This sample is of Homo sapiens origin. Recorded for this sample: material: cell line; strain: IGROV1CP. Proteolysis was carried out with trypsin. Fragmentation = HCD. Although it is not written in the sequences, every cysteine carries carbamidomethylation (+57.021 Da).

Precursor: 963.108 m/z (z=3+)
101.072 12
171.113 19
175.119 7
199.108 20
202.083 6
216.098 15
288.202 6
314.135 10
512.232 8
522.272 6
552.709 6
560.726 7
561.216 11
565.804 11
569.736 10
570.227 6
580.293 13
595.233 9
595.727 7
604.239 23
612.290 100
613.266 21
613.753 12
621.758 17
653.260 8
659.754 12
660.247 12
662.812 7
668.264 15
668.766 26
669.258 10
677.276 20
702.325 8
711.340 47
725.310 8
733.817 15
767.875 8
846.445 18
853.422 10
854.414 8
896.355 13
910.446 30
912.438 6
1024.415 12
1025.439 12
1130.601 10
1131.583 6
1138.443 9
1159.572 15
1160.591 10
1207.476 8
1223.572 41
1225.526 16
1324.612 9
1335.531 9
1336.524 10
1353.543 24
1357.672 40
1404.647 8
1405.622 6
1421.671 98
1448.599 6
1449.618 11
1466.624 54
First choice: ENNSAHNEQNSQIPTPTDGPSFTVM[+15.9949]R [90%]
Modifications: oxidation on M25; Intensity explained: 81%; Species: Homo sapiens; Measured neutral mass: 2886.302 Da
What each peak is:
101.072 12 = immonium Q
171.113 19 = int. PT-CO
175.119 7 = y1
199.108 20 = int. PT
202.083 6 = int. NS
216.098 15 = a2
288.202 6 = none
314.135 10 = int. PTD
512.232 8 = int. PTPTD
522.272 6 = y4
552.709 6 = none
560.726 7 = b10-H2O^2
561.216 11 = b10-NH3^2
565.804 11 = none
569.736 10 = b10^2
570.227 6 = none
580.293 13 = y11-CH4SO^2
595.233 9 = none
595.727 7 = none
604.239 23 = b11-H2O^2
612.290 100 = y11^2
613.266 21 = none
613.753 12 = none
621.758 17 = none
653.260 8 = b6
659.754 12 = none
660.247 12 = none
662.812 7 = y12^2
668.264 15 = b12-H2O^2
668.766 26 = b12-NH3^2
669.258 10 = none
677.276 20 = b12^2
702.325 8 = y13-H2O^2
711.340 47 = y13^2
725.310 8 = b13-NH3^2
733.817 15 = b13^2
767.875 8 = y14^2
846.445 18 = y8-CH4SO
853.422 10 = y7
854.414 8 = none
896.355 13 = b8
910.446 30 = y8
912.438 6 = none
1024.415 12 = b9
1025.439 12 = none
1130.601 10 = none
1131.583 6 = none
1138.443 9 = b10
1159.572 15 = y11-CH4SO
1160.591 10 = none
1207.476 8 = b11-H2O
1223.572 41 = y11
1225.526 16 = b23-NH3^2
1324.612 9 = y12
1335.531 9 = b12-H2O
1336.524 10 = b12-NH3
1353.543 24 = b12
1357.672 40 = y13-CH4SO
1404.647 8 = y13-NH3
1405.622 6 = none
1421.671 98 = y13
1448.599 6 = b13-H2O
1449.618 11 = none
1466.624 54 = b13